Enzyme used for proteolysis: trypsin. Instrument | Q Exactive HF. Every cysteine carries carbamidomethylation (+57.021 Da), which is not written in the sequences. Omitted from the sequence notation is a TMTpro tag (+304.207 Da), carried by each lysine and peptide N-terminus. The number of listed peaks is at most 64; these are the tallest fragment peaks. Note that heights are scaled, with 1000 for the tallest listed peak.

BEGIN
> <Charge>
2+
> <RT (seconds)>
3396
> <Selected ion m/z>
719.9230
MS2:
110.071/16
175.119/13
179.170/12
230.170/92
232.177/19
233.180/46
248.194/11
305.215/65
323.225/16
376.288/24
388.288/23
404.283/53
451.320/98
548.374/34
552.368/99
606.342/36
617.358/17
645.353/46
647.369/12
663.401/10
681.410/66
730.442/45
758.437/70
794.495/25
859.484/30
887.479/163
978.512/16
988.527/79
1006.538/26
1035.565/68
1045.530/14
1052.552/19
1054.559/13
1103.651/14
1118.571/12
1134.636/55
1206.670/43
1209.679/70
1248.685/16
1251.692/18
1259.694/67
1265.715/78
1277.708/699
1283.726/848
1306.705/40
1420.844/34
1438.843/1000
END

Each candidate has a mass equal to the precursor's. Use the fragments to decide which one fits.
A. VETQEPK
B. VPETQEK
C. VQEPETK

VQEPETK (C). Ion matches (b and y): 5 for A, 5 for B and 8 for C.

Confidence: 0.90
Interpreted peaks: 305.215: whole tag; 376.288: a1; 404.283: b1; 451.320: y1; 552.368: y2; 663.401: y3-H2O; 681.410: y3; 730.442: a4; 758.437: b4; 859.484: a5; 887.479: b5; 988.527: b6; 1035.565: y6; 1438.843: p